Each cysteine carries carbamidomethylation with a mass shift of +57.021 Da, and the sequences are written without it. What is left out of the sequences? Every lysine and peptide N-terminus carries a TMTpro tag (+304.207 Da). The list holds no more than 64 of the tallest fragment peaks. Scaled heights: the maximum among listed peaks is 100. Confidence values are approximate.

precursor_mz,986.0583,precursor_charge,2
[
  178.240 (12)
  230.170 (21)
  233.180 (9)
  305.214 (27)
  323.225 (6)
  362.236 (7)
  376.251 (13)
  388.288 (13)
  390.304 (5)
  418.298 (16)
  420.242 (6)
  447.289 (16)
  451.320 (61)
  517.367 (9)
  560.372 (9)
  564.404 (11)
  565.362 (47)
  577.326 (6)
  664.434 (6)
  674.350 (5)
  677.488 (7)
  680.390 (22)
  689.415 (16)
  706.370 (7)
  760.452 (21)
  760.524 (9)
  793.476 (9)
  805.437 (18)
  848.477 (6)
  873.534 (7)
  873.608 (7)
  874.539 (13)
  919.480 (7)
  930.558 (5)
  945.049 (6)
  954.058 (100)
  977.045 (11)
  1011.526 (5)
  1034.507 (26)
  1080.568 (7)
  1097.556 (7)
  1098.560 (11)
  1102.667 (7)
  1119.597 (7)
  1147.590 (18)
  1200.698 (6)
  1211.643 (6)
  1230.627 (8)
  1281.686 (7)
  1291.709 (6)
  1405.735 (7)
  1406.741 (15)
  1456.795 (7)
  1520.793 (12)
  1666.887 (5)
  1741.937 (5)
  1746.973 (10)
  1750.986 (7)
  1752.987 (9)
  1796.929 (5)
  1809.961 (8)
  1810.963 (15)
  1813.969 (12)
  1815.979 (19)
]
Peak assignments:
tag ion: 305.21
b1: 362.24
y1: 451.32
y2: 564.40
b3: 577.33
y3: 677.49
y4-CH4SO: 760.52
b5: 805.44
y5-CH4SO: 873.61
b6: 919.48
parent-CH4SO++: 954.06
parent-H2O++: 977.05
b7: 1034.51
a8: 1119.60
b8: 1147.59
b9-CH4SO: 1230.63
b11-CH4SO: 1456.80
b11: 1520.79
Possible identities:
#1 GNTLDNDIM[+15.9949]LIK (confident)
PTMs: oxidation on M9; Chemical formula: C73[13C]14H149N17[15N]4O27S; Precursor error: +0.9 ppm; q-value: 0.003; Protein match: Trypsin (P00761); Position in protein: 86-97; Organism: Sus scrofa; Neutral mass: 1970.102 Da; Order not shown by the fragments: N2-T3, L4-D5

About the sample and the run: Sample from Homo sapiens. Conditions of this sample: strain: GSC456; material: glioblastoma stem cells; health: glioblastoma; fraction: 04. Protein digestion was performed with trypsin. Measured on Orbitrap Fusion Lumos (HCD).